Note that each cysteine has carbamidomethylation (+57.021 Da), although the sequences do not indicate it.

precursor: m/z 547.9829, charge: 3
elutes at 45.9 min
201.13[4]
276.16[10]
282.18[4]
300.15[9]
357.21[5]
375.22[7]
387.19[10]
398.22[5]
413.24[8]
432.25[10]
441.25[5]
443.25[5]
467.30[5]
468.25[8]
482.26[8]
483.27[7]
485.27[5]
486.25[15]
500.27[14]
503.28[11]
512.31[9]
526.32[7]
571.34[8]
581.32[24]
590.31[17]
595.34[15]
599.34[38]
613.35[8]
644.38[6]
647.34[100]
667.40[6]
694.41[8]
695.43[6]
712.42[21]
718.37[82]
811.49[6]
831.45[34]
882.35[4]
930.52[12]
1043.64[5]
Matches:
  VSLADLIVLAGSAGVEK [secure, 99%]
PTMs: none; Formula: C73H128N18O24; Theoretical neutral mass: 1640.9349 Da; Mass error: -4.9 ppm; Share of listed intensity explained: 78%; Bond coverage: 11 of 16; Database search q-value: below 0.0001; Residues whose order the peaks leave open: V1-D5, E16-K17
Ion assignments:
201.13[4] none
276.16[10] y2
282.18[4] b3-H2O
300.15[9] internal-LAD
357.21[5] y3-H2O
375.22[7] y3
387.19[10] internal-SLAD
398.22[5] none
413.24[8] internal-LADL
432.25[10] y4
441.25[5] none
443.25[5] none
467.30[5] none
468.25[8] b5-H2O
482.26[8] none
483.27[7] none
485.27[5] y5-H2O
486.25[15] b5
500.27[14] none
503.28[11] y5
512.31[9] none
526.32[7] none
571.34[8] none
581.32[24] b6-H2O
590.31[17] y6
595.34[15] none
599.34[38] b6
613.35[8] none
644.38[6] none
647.34[100] y7
667.40[6] none
694.41[8] b7-H2O
695.43[6] none
712.42[21] b7
718.37[82] y8
811.49[6] b8
831.45[34] y9
882.35[4] none
930.52[12] y10
1043.64[5] none

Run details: The material is from Flavobacterium sp. F52. Recorded for this sample: strain: DSM2064 (UW101); material: whole cells; medium: minimal A medium with xyloglucan. The proteins underwent trypsin digestion. Acquisition was done on Orbitrap Fusion.